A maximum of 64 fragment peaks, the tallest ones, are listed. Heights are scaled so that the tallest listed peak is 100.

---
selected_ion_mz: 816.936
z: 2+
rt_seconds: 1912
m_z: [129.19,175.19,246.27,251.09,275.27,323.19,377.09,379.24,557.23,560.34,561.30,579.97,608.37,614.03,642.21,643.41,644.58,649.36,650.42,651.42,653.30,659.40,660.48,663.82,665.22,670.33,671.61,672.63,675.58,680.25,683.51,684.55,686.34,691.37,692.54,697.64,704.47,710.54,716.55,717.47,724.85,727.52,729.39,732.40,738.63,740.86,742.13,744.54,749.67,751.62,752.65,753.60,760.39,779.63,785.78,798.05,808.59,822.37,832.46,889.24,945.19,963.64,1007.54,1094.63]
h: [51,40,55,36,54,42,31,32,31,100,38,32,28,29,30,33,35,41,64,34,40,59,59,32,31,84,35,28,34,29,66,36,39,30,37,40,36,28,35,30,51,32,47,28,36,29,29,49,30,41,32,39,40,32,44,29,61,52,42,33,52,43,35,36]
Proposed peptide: IAEENIMKSNIDKK
Match confidence: 99%
Mods: none
Calculated mass: 1631.8553 Da
Explained intensity: 20%
Bonds covered: 8 of 13
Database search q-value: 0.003
Organism: Homo sapiens
Precursor neutral mass: 1631.857 Da
Order taken from the database: E4-N5, S9-D12
Fragment matches: 275.27 [y2], 557.23 [b5], 653.30 [b6-NH3], 660.48 [y11^2+], 670.33 [b6], 680.25 [b12^2+], 704.47 [y6], 724.85 [y12^2+], 760.39 [y13^2+], 832.46 [y7], 963.64 [y8]

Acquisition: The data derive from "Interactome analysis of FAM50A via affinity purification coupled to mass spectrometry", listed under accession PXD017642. organism=Homo sapiens. Sample conditions: strain: HEK-293T/17; material: cells, whole-cell extract; extract: streptavidin affinity purification, on-bead tryptic digest. Cleavage enzyme: trypsin. Acquired on Orbitrap Fusion with HCD. MS2 resolution: low (0.5 m/z tolerance).